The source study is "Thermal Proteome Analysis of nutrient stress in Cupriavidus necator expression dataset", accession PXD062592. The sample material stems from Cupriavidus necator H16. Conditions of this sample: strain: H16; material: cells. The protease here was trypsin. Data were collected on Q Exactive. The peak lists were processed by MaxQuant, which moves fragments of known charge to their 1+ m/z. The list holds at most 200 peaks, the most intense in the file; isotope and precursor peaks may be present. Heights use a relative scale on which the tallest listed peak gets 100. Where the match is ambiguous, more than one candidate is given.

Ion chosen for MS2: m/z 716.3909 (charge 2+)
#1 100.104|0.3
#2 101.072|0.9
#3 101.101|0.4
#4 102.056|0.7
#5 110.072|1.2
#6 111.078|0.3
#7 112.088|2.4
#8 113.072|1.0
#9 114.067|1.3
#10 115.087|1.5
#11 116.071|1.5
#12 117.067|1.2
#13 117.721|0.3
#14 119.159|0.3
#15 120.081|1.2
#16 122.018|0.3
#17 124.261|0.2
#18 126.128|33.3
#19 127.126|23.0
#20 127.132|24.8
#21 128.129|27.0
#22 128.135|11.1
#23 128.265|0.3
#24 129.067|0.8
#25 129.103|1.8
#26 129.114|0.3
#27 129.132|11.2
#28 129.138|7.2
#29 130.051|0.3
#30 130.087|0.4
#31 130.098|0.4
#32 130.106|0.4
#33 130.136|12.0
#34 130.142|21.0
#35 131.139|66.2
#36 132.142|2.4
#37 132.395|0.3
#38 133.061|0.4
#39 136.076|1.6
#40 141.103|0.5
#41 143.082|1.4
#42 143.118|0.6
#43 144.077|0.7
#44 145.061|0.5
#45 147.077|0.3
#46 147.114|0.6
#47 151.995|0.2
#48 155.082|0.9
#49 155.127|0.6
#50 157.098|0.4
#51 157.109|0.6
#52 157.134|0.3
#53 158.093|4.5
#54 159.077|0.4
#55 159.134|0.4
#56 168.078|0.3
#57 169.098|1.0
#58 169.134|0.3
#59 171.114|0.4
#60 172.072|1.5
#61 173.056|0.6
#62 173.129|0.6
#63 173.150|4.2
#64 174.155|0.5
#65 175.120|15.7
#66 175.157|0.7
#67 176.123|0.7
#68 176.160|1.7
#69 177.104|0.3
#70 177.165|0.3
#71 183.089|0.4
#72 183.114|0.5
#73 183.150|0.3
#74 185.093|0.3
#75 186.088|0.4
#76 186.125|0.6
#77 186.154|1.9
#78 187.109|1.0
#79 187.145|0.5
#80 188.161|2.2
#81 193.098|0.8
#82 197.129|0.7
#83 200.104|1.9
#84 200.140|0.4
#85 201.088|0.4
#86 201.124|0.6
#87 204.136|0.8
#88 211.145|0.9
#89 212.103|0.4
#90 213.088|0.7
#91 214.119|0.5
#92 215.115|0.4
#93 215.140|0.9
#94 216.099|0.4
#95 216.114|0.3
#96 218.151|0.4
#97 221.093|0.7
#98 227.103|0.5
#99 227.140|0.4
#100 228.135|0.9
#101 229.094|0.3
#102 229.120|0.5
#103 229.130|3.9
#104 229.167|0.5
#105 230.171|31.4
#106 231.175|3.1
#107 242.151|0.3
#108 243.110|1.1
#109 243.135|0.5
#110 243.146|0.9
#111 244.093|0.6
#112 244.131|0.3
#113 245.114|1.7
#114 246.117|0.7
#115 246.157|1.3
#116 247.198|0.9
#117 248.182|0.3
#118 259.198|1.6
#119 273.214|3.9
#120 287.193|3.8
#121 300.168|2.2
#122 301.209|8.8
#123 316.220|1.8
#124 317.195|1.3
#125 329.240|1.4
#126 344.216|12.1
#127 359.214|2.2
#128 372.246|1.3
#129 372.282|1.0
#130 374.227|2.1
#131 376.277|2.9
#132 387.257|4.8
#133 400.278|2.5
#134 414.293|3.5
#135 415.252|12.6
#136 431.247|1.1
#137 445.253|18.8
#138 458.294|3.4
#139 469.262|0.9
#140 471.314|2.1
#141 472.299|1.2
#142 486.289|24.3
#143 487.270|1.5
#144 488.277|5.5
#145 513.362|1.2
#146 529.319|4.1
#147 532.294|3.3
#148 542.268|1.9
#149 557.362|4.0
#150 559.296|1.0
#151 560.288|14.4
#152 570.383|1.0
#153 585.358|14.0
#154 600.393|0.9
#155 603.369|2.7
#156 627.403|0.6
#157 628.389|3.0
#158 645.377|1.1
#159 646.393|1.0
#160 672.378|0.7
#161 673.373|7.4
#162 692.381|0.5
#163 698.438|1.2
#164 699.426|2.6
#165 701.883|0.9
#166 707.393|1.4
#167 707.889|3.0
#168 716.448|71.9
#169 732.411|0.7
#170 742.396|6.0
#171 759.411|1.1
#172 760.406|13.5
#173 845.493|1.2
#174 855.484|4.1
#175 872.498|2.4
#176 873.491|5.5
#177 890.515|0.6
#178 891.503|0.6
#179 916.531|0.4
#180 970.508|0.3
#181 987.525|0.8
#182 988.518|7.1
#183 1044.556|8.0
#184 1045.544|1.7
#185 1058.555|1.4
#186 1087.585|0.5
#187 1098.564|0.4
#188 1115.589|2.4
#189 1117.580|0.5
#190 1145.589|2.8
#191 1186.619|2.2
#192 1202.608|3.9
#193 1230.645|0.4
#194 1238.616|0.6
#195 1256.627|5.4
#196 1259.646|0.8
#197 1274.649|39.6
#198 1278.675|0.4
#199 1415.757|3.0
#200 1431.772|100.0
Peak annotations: 175.12 (y1 +R), 246.16 (y2 +A), 317.20 (y3 +A), 445.25 (y5 +GA), 559.30 (y6 +N), 672.38 (y7 +L), 759.41 (y8 +S), 872.50 (y9 +I), 1058.56 (y11 +GE), 1145.59 (y12 +S), 287.19 (b1 +(tmt)-G), 374.23 (b2 +S), 431.25 (b3 +G), 560.29 (b4 +E), 673.37 (b5 +I), 760.41 (b6 +S), 873.49 (b7 +L), 987.53 (b8 +N), 1044.56 (b9 +G), 1115.59 (b10 +A), 1186.62 (b11 +A), 157.11 (y1-H2O), 158.09 (y1-NH3), 229.13 (y2-NH3), 300.17 (y3-NH3), 542.27 (y6-NH3), 742.40 (b6-H2O), 855.48 (b7-H2O), 970.51 (b8-NH3), 1098.56 (b10-NH3), 259.20 (a1), 532.29 (a4), 645.38 (a5), 732.41 (a6), 845.49 (a7), 707.39 (precursor-H2O^2), 1431.77 (precursor), 200.10 (GAA internal), 214.12 (AAA internal), 243.11 (NGA internal), 102.06 (E immonium), 112.09 (R-NH3 immonium), 129.11 (R immonium), 230.17 (cleaved tag), 126.13 (reporter ion), 127.13 (reporter ion), 127.13 (reporter ion), 128.13 (reporter ion), 128.14 (reporter ion), 129.13 (reporter ion), 129.14 (reporter ion), 130.14 (reporter ion), 130.14 (reporter ion), 131.14 (reporter ion), 132.14 (reporter ion iso1), 176.12 (y1 iso1), 231.18 (cleaved tag iso1)
Putative peptide: (tmt)-GSGEISLNGAAAR, probability 0.99
Modifications: a TMT 6/10/11-plex tag on the N-terminus
Molecular formula: C56[13C]4H103N18[15N]O21
Monoisotopic mass: 1430.7680 Da
Precursor error: -0.6 ppm
Intensity explained: 61%
Bond coverage: 12 of 12
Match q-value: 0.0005
Protein: Aspartate 1-decarboxylase (panD, Q9ZHI5)
Position in protein: 65-77
Neutral mass: 1430.767 Da
Order taken from the database: none